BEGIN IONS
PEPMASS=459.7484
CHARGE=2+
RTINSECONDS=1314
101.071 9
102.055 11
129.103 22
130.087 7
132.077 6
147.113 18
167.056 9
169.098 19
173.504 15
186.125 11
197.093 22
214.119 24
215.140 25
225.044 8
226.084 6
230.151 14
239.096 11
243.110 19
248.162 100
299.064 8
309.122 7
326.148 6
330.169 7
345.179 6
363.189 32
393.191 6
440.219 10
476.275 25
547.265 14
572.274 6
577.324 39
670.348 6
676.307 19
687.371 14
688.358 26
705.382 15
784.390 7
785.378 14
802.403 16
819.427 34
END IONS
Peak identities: 147.113 y1 +K | 248.162 y2 +T | 363.189 y3 +D | 476.275 y4 +L | 577.324 y5 +T | 705.382 y6 +Q | 819.427 y7 +N | 214.119 b2 +VN | 129.103 y1-H2O | 130.087 y1-NH3 | 230.151 y2-H2O | 345.179 y3-H2O | 687.371 y6-H2O | 688.358 y6-NH3 | 802.403 y7-NH3 | 197.093 b2-NH3 | 186.125 a2 | 215.140 internal TL | 243.110 internal NQ | 330.169 internal TLD | 101.071 Q immonium
Likeliest peptide: VNQTLDTK - 99%
Mass error: +0.5 ppm
Explained intensity: 72%
Source protein: MYH6_7 (MEDL_36678, A0A8S3SV11)
Organism: Mytilus edulis
Neutral mass: 917.482 Da
Residues the ladder does not order: none

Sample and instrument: The sample analysed here came from Mytilus edulis. Digested with trypsin. Mass spectrometer used: Orbitrap Fusion.